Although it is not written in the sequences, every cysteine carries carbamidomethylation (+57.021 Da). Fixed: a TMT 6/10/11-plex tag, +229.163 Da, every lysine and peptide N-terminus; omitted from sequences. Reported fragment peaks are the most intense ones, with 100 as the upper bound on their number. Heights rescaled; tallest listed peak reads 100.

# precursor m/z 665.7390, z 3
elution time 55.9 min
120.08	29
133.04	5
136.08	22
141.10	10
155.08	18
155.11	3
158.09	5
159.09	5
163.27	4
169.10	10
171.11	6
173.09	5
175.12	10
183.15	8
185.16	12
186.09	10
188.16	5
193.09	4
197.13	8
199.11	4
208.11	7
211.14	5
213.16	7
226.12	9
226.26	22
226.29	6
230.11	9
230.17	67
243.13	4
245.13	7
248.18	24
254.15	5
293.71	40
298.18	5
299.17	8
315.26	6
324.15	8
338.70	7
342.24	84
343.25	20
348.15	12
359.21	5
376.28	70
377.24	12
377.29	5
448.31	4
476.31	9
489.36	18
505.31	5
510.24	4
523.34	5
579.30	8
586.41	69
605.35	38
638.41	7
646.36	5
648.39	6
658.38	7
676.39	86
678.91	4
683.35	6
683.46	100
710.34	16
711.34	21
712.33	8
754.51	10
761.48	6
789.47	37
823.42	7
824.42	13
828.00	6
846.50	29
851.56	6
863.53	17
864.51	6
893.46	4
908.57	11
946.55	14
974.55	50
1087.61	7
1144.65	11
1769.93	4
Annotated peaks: 120.08 [Imm-F]; 141.10 [int. PA-CO]; 155.08 [int. GP]; 158.09 [int. GQ-CO]; 169.10 [int. PA]; 171.11 [int. LG]; 183.15 [int. PL-CO]; 186.09 [int. GQ]; 211.14 [int. PL]; 226.12 [int. GPA]; 230.17 [tag ion]; 293.71 [y3^2]; 299.17 [int. LGQ]; 342.24 [y4^2]; 376.28 [y1]; 377.24 [b1]; 448.31 [a2]; 476.31 [b2]; 489.36 [y2]; 586.41 [y3]; 605.35 [b3]; 648.39 [a4]; 658.38 [b4-H2O]; 676.39 [b4]; 683.46 [y4]; 754.51 [y5]; 761.48 [a5]; 789.47 [b5]; 846.50 [b6]; 851.56 [y6]; 908.57 [y7]; 946.55 [a7]; 974.55 [b7]; 1087.61 [b8]; 1144.65 [b9]
Peptide: FVEALGQIGPAPPLK (confident, 99%)
PTMs: only the fixed ones
Formula: C89[13C]8H157N19[15N]2O23
Monoisotopic mass: 1994.1970 Da
Matched intensity: 70%
Bond coverage: 14 of 14
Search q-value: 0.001
From protein: Multifunctional protein CAD (CAD, P27708)
Residues: 1436-1450
Organism: Homo sapiens
Neutral mass: 1994.195 Da

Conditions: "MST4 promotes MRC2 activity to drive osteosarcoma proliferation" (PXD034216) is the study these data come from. Taxonomy: Homo sapiens. Conditions of this sample: strain: SaOS-2; material: osteosarcoma cells; tmt mix: MST4 overexpression and empty vector control, three replicates each. Protease used: trypsin. The mass spectrometer used was Orbitrap Fusion, with HCD as the fragmentation method.